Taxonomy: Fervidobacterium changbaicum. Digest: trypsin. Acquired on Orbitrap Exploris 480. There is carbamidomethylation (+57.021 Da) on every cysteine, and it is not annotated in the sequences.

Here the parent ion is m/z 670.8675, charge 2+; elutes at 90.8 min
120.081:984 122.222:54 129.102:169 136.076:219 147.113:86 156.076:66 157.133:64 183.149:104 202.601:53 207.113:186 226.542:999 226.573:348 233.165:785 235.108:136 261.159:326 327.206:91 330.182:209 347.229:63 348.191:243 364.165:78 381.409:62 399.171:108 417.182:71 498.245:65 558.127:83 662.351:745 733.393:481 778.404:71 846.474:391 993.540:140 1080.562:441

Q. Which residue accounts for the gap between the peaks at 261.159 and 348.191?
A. With a residue mass of 87.032, serine (S) matches the gap of 87.032.

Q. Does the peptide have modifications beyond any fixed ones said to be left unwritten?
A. No reportable modification.

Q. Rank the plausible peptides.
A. LFSFLAPSMTVK
Posterior probability: 99%
Close rivals: none

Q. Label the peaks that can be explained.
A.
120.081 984 immonium F
122.222 54 none
129.102 169 y1-H2O
136.076 219 none
147.113 86 y1
156.076 66 none
157.133 64 none
183.149 104 none
202.601 53 none
207.113 186 int FS-CO
226.542 999 none
226.573 348 none
233.165 785 a2
235.108 136 int FS
261.159 326 b2
327.206 91 none
330.182 209 b3-H2O
347.229 63 y3
348.191 243 b3
364.165 78 none
381.409 62 none
399.171 108 none
417.182 71 int PSMT
498.245 65 none
558.127 83 none
662.351 745 y6
733.393 481 y7
778.404 71 none
846.474 391 y8
993.540 140 y9
1080.562 441 y10

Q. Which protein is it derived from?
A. Alpha/beta hydrolase (CBS1_08260, A0ABX5QTE8), residues 126 to 137.

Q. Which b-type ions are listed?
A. b2 and b3.

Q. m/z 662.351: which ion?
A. m/z 662.351 = y6; the last 6 residues (PSMTVK), charge 1+.